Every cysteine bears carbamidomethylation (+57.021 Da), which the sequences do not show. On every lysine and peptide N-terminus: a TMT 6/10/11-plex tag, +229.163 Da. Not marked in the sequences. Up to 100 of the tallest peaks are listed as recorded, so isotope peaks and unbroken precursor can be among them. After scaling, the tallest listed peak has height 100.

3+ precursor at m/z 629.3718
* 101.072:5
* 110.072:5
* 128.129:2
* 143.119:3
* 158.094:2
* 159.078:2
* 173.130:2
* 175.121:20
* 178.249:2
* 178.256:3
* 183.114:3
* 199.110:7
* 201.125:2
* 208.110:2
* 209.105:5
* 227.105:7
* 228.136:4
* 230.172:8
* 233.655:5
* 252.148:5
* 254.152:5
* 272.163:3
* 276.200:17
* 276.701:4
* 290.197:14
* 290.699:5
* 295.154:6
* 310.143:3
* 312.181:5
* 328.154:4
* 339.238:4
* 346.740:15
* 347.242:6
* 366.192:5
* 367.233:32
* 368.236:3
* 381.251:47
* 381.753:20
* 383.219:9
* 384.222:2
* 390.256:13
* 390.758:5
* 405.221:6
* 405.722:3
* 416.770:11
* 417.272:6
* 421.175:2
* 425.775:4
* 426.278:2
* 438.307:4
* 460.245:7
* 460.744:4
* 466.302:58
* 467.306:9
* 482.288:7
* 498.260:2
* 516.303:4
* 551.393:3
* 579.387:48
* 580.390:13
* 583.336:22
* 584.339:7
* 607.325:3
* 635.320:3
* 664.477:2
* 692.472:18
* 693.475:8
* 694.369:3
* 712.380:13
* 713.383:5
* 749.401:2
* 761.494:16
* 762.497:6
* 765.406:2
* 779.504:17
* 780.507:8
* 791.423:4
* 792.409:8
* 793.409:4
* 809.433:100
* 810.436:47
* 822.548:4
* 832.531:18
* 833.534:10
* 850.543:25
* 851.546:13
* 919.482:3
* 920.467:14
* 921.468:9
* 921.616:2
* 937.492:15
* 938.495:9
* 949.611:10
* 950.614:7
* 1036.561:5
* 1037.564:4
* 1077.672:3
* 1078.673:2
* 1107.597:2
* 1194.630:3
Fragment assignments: 175.121 -> y1 +R; 312.181 -> y2 +H; 383.219 -> y3 +A; 482.288 -> y4 +V; 583.336 -> y5 +T; 712.380 -> y6 +E; 809.433 -> y7 +P; 405.221 -> y7++; 937.492 -> y8 +Q; 1036.561 -> y9 +V; 1107.597 -> y10 +A; 1194.630 -> y11 +S; 367.233 -> b1 +H; 466.302 -> b2 +V; 233.655 -> b2++; 579.387 -> b3 +I; 290.197 -> b3++; 692.472 -> b4 +L; 346.740 -> b4++; 779.504 -> b5 +S; 390.256 -> b5++; 850.543 -> b6 +A; 425.775 -> b6++; 949.611 -> b7 +V; 1077.672 -> b8 +Q; 158.094 -> y1-NH3; 295.154 -> y2-NH3; 366.192 -> y3-NH3; 694.369 -> y6-H2O; 791.423 -> y7-H2O; 792.409 -> y7-NH3; 919.482 -> y8-H2O; 920.467 -> y8-NH3; 460.245 -> y8-H2O++; 761.494 -> b5-H2O; 381.251 -> b5-H2O++; 832.531 -> b6-H2O; 416.770 -> b6-H2O++; 339.238 -> a1; 438.307 -> a2; 551.393 -> a3; 664.477 -> a4; 822.548 -> a6; 921.616 -> a7; 159.078 -> SA internal; 173.130 -> LS-CO internal; 183.114 -> LS-H2O internal; 199.110 -> PE-CO internal; 201.125 -> LS internal; 209.105 -> AH internal; 227.105 -> PE internal; 228.136 -> VQ internal; 254.152 -> LSA-H2O internal; 272.163 -> LSA internal; 310.143 -> PET-H2O internal; 328.154 -> PET internal; 498.260 -> PETVA internal; 635.320 -> PETVAH internal; 101.072 -> Imm-Q; 110.072 -> Imm-H; 230.172 -> cleaved tag; 128.129 -> reporter; 290.699 -> b3++ 13C; 347.242 -> b4++ 13C; 368.236 -> b1 13C; 381.753 -> b5-H2O++ 13C; 384.222 -> y3 13C; 390.758 -> b5++ 13C; 405.722 -> y7++ 13C; 417.272 -> b6-H2O++ 13C; 426.278 -> b6++ 13C; 460.744 -> y8-H2O++ 13C; 467.306 -> b2 13C; 580.390 -> b3 13C; 584.339 -> y5 13C; 693.475 -> b4 13C; 713.383 -> y6 13C; 762.497 -> b5-H2O 13C; 780.507 -> b5 13C; 793.409 -> y7-NH3 13C; 810.436 -> y7 13C; 833.534 -> b6-H2O 13C; 851.546 -> b6 13C; 921.468 -> y8-NH3 13C; 938.495 -> y8 13C; 950.614 -> b7 13C; 1037.564 -> y9 13C; 1078.673 -> b8 13C
Top hit: HVILSAVQPETVAHR (99%)
PTMs: only the fixed ones; Formula: C81[13C]4H141N24[15N]O23; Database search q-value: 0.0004; Source protein: Putative regulatory protein Dhaf_3895 (Dhaf_3895, B8FSC3); Taxon: Desulfitobacterium hafniense; Peptide ends: one end was not made by the enzyme; Order not fixed by the main ion series: none

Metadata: Sample organism: Desulfitobacterium hafniense DCB-2. Protease used: trypsin. The mass spectrometer used was Orbitrap Fusion Lumos, with HCD as the fragmentation method.